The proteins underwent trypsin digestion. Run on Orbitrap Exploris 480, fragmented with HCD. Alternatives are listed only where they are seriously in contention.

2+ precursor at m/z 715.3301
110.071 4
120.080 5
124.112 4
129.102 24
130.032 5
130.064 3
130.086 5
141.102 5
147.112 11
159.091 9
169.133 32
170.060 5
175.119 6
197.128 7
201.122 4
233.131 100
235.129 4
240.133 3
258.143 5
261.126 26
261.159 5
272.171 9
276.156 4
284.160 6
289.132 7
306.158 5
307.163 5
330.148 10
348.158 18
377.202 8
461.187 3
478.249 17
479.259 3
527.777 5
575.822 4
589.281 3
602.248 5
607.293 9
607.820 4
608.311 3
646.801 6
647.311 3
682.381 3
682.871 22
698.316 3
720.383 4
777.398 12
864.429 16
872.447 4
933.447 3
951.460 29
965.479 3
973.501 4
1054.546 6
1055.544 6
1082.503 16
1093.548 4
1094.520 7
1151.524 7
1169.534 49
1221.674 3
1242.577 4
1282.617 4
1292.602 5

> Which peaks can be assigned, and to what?
147.11: y1, 276.16: y2, 377.20: y3, 478.25: y4, 607.29: y5, 720.38: y6, 777.40: y7, 864.43: y8, 951.46: y9, 1082.50: y10, 1169.53: y11, 1282.62: y12, 261.13: b2, 348.16: b3, 129.10: y1-H2O, 130.09: y1-NH3, 258.14: y2-H2O, 589.28: y5-H2O, 933.45: y9-H2O, 1151.52: y11-H2O, 197.13: b2-CH4SO, 284.16: b3-CH4SO, 330.15: b3-H2O, 461.19: b4-H2O, 233.13: a2, 201.12: internal IS

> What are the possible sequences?
#1 M[+15.9949]ISMSSGLETTEK | very strong